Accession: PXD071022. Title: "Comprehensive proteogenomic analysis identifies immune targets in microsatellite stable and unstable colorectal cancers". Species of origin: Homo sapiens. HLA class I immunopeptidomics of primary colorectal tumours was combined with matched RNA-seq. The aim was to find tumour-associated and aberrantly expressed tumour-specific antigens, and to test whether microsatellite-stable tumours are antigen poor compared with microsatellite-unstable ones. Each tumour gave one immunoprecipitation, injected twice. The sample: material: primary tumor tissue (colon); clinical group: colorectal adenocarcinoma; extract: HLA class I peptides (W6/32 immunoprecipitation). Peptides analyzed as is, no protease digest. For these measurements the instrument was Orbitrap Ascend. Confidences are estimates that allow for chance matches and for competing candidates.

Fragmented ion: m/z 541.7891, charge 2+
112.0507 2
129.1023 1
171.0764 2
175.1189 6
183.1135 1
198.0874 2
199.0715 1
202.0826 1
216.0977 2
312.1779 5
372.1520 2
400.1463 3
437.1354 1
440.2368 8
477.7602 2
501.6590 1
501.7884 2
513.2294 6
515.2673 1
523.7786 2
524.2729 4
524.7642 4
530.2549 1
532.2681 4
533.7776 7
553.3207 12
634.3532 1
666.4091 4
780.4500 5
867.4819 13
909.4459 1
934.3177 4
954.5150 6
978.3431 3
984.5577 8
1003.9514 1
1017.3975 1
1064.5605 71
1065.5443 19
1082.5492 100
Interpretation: QSSNLIQHR
Reliability: confident
Modified residues: none; Monoisotopic mass: 1081.5629 Da; Mass error: +0.7 ppm; Share of listed intensity explained: 24%; Bond coverage: 8 of 8; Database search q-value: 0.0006; Organism: Homo sapiens
Peak assignments: y1 (175.1189); b2-H2O (198.0874); b2-NH3 (199.0715); b2 (216.0977); y2 (312.1779); b4-NH3 (400.1463); y3 (440.2368); y8^2 (477.7602); b5-NH3 (513.2294); b5 (530.2549); y4 (553.3207); y5 (666.4091); y6 (780.4500); y7 (867.4819); y8 (954.5150)